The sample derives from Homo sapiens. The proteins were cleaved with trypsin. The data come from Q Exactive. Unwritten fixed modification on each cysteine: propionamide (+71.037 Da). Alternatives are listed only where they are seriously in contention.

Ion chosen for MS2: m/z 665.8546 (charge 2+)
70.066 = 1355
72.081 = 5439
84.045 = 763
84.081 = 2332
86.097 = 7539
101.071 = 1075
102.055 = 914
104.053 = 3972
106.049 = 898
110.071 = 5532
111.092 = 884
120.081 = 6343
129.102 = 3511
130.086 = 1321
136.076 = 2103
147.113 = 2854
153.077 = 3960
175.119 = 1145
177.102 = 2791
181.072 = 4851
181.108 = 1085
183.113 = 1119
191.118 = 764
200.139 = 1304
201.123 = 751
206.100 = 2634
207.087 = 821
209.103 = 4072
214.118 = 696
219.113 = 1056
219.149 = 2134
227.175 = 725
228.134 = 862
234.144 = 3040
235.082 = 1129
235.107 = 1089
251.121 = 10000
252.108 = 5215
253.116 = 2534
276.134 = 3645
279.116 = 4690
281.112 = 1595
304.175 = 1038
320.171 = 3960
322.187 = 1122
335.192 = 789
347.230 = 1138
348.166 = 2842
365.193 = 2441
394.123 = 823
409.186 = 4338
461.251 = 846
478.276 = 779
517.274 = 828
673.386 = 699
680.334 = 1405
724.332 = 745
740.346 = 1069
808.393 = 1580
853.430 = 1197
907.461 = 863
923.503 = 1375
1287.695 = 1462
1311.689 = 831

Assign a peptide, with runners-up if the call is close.
(carb)-HALIIYDDLSK
Assignment confidence: 85%
Runners-up: none

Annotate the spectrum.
{"y1": 147.11, "y2": 234.14, "y3": 347.23, "y6": 740.35, "y7": 853.43, "b1": 181.07, "b2": 252.11, "b3": 365.19, "b4": 478.28, "y1-H2O": 129.10, "y1-NH3": 130.09, "a1": 153.08, "int YDD": 394.12, "Imm-K-NH3": 84.08, "Imm-L/I": 86.10, "Imm-H": 110.07, "Imm-Y": 136.08}